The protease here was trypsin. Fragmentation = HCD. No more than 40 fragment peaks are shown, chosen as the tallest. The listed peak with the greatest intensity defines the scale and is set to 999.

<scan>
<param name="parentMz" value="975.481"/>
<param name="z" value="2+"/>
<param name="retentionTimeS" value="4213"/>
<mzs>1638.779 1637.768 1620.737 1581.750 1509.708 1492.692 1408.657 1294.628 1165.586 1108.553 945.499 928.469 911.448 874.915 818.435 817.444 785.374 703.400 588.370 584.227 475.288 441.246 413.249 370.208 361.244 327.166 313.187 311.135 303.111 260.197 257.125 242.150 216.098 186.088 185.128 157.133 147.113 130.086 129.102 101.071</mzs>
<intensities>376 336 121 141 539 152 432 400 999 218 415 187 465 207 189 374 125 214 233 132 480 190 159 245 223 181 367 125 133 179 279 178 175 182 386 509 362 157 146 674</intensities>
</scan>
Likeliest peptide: ALQGATNEGYQNDINTIK
Confidence: 99%
Modifications: none
Elemental formula: C82H132N24O31
Monoisotopic mass: 1948.9490 Da
Matched intensity: 88%
Cleavages seen: 16 of 17
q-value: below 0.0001
Observed mass: 1948.947 Da
Order not fixed by the main ion series: A1-L2
Assigned peaks:
* 101.07 = imm. Q
* 129.10 = y1-H2O
* 130.09 = y1-NH3
* 147.11 = y1
* 157.13 = a2
* 185.13 = b2
* 186.09 = internal-QG
* 216.10 = internal-TN
* 242.15 = internal-LQ
* 257.13 = internal-QGA
* 260.20 = y2
* 313.19 = b3
* 361.24 = y3
* 370.21 = b4
* 413.25 = a5
* 441.25 = b5
* 475.29 = y4
* 588.37 = y5
* 703.40 = y6
* 785.37 = b8
* 817.44 = y7
* 874.92 = y16-NH3(2+)
* 928.47 = y8-NH3
* 945.50 = y8
* 1108.55 = y9
* 1165.59 = y10
* 1294.63 = y11
* 1408.66 = y12
* 1492.69 = y13-NH3
* 1509.71 = y13
* 1620.74 = y15-NH3
* 1637.77 = y15
* 1638.78 = y15 iso1